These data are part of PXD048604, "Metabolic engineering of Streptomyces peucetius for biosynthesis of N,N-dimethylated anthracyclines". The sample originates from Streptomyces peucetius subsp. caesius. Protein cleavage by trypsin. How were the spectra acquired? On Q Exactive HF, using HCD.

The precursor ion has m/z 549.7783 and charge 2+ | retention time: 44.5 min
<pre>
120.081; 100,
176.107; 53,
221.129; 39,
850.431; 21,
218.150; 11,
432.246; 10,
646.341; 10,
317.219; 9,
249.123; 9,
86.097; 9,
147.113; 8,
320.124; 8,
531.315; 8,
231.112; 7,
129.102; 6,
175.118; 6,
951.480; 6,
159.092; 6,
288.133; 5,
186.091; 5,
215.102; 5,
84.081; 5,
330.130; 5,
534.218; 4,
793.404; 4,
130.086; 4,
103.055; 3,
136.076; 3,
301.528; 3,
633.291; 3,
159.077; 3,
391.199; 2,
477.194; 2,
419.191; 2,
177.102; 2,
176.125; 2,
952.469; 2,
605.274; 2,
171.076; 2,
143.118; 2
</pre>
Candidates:
1. FTGFDVDVAK (high)
Mods: none | Calculated mass: 1097.5393 Da | Error: +2.5 ppm | Intensity explained: 72% | Backbone bonds with an ion: 9 of 9 | Residues whose order the peaks leave open: none
Annotation: 84.081 (imm(K-17)), 120.081 (imm(F)), 129.102 (y1-18), 130.086 (y1-17), 147.113 (y1), 159.077 (internal-TG), 215.102 (internal-DV), 218.150 (y2), 221.129 (a2), 231.112 (b2-18), 249.123 (b2), 288.133 (b3-18), 317.219 (y3), 320.124 (internal-GFD), 330.130 (internal-DVD), 419.191 (internal-GFDV), 432.246 (y4), 531.315 (y5), 646.341 (y6), 793.404 (y7), 850.431 (y8), 951.480 (y9)